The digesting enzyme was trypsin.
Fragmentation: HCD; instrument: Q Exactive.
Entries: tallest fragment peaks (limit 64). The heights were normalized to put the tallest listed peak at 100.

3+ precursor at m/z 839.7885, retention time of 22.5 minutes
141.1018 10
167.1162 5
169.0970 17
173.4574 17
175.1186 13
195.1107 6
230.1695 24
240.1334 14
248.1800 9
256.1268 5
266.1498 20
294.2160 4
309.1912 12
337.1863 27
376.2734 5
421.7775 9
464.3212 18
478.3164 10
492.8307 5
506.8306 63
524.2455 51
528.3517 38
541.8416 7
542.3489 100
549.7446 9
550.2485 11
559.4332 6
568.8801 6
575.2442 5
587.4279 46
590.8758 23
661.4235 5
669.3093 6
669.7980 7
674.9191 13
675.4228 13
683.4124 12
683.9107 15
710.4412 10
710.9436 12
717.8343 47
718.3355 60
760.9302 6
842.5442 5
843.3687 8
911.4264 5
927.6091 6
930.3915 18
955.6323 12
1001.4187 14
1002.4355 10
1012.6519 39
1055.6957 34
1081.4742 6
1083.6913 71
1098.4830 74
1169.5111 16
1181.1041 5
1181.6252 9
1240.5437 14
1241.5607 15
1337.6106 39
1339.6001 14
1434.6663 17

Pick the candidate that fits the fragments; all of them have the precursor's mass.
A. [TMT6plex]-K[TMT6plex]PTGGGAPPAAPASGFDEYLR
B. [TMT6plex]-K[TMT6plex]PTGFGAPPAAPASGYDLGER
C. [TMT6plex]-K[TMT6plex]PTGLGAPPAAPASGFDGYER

(C)

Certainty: near certain, 99%
Peak assignments: {"int. AP-CO": 141.1018, "int. PP-CO": 167.1162, "int. AP": 169.0970, "y1": 175.1186, "int. PP": 195.1107, "tag ion": 230.1695, "int. PAA": 240.1334, "int. PTG": 256.1268, "int. APP": 266.1498, "b1 2+": 294.2160, "int. APPA": 337.1863, "b4 2+": 421.7775, "b5 2+": 478.3164, "b6 2+": 506.8306, "y4": 524.2455, "b7 2+": 542.3489, "y10 2+": 549.7446, "y10 2+ M+1": 550.2485, "a1": 559.4332, "int. PASGFD": 575.2442, "b1": 587.4279, "b8 2+": 590.8758, "y13 2+": 669.3093, "b10 2+": 674.9191, "b10 2+ M+1": 675.4228, "b11 2+": 710.4412, "b11 2+ M+1": 710.9436, "y14 2+": 717.8343, "y14 2+ M+1": 718.3355, "b4": 842.5442, "y7": 843.3687, "y8": 930.3915, "b5": 955.6323, "b6": 1012.6519, "a7": 1055.6957, "b7": 1083.6913, "y10": 1098.4830, "y11": 1169.5111, "y13": 1337.6106, "y14": 1434.6663}